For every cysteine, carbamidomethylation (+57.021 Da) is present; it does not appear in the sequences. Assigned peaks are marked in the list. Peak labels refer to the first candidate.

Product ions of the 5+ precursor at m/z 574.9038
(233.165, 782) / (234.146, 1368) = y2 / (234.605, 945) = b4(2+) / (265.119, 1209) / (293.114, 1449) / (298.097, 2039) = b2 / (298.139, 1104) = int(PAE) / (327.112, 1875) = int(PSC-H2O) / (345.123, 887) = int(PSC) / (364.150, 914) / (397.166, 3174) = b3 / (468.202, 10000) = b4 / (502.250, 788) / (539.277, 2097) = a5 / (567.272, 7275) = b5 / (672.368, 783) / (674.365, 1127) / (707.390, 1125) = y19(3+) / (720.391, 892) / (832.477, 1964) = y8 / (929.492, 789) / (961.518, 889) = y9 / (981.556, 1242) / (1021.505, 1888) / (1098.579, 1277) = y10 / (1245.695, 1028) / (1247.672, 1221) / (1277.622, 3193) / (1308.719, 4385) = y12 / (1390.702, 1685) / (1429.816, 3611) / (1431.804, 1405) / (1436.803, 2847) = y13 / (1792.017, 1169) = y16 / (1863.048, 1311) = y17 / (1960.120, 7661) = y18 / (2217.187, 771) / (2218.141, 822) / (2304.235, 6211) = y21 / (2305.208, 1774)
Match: HCVAVPSCPAELLKPIHEITAEAISK [0.99]
Monoisotopic mass: 2869.4830 Da
Share of listed intensity explained: 69%
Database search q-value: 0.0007
Taxon: Danio rerio
Observed mass: 2869.483 Da
Residues whose order the peaks leave open: H1-C2, P6-S7, E11-L13, P15-I16, I19-I24, S25-K26

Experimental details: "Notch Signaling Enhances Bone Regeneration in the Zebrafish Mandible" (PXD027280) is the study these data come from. Sample organism: Danio rerio. The sample: material: regenerating mandible tissue. Digestion protease: trypsin. Tandem mass spectra were obtained on Q Exactive HF. These are deconvoluted peaks, so an ion of higher charge, the precursor included, can appear at its 1+ m/z.